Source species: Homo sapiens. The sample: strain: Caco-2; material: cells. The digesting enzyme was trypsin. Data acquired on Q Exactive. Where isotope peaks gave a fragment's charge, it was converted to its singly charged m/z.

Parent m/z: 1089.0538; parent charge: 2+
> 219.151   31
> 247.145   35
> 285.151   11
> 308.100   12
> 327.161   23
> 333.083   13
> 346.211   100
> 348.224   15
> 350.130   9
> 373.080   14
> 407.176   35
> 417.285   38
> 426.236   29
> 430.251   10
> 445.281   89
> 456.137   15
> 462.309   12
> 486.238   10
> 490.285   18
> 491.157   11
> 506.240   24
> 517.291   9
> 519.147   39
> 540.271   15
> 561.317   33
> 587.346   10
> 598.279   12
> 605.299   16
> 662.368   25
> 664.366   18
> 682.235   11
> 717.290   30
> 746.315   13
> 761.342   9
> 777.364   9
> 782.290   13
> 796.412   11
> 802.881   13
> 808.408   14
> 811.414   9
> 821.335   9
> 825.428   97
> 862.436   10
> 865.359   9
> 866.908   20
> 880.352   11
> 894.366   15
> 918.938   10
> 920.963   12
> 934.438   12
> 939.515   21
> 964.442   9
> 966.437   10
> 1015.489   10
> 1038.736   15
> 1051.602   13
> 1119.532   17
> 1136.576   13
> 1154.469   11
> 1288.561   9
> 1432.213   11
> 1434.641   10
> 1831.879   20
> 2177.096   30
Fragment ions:
m/z 490.285: y4
m/z 561.317: y5 +A
m/z 662.368: y6 +T
m/z 825.428: y7 +Y
m/z 1051.602: y9 +II
m/z 866.908: y15²⁺
m/z 1831.879: y16 +V
m/z 247.145: b2 +FV
m/z 346.211: b3 +V
m/z 445.281: b4 +V
m/z 777.364: b7 +C[+57.0215]GD
m/z 808.408: y7-NH3
m/z 517.291: y9-H2O²⁺
m/z 219.151: a2
m/z 417.285: a4
m/z 2177.096: prec
Likeliest peptide: FVVVC[+57.0215]GDGEYIIYTAMALR (prob. 99%)
Formula: C99H153N23O28S2
Precursor error: +10.7 ppm
Bonds covered: 9 of 18
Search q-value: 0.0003
Source protein: Coatomer subunit beta' (COPB2, P35606)
Protein's organism: Homo sapiens